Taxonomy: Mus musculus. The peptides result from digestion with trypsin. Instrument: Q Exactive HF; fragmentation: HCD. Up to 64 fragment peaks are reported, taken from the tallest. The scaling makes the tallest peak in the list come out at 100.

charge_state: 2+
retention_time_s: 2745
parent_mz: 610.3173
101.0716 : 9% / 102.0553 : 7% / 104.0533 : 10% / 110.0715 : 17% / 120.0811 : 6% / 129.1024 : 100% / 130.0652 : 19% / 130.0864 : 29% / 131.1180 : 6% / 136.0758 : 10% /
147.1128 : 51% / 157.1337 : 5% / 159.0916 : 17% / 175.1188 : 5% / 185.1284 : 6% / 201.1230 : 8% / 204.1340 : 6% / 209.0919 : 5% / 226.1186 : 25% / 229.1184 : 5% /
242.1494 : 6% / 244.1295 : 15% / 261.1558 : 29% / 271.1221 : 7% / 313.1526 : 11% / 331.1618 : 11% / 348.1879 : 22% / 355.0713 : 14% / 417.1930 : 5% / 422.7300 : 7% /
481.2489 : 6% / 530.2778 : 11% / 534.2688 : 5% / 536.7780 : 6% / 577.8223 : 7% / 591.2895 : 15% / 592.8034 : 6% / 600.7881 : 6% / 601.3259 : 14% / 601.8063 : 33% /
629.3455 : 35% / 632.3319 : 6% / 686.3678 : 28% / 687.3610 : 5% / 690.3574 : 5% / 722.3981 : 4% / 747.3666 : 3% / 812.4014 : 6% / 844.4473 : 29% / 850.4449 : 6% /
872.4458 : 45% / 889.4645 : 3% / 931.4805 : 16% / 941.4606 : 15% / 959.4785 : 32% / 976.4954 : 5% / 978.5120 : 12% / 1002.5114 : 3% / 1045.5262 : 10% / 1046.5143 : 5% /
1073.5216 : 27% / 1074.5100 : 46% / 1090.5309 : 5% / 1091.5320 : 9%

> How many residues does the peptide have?
It contains 10 residues.

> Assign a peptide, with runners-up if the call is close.
  MREIVGWSNK [0.99]

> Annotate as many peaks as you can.
102.06 = imm. E; 104.05 = imm. M; 129.10 = y1-H2O; 130.09 = y1-NH3; 147.11 = y1; 159.09 = imm. W; 244.13 = y2-NH3; 261.16 = y2; 271.12 = b2-NH3; 331.16 = y3-NH3; 348.19 = y3; 417.19 = b3; 530.28 = b4; 534.27 = y4; 591.29 = y5; 601.81 = p-NH3^2+; 629.35 = b5; 686.37 = b6; 690.36 = y6; 844.45 = a7; 872.45 = b7; 931.48 = a8; 941.46 = b8-H2O; 959.48 = b8; 1045.53 = a9; 1073.52 = b9

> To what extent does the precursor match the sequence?
The theoretical m/z is 610.3162, which gives an error of +1.7 ppm.

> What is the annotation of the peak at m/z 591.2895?
The signal at m/z 591.2895 corresponds to y5, namely the last 5 residues (GWSNK), charge 1+.

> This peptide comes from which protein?
Glutamate decarboxylase 1 (Gad1, P48318), residues 232 to 241.

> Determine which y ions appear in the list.
y1, y2, y3, y4, y5 and y6.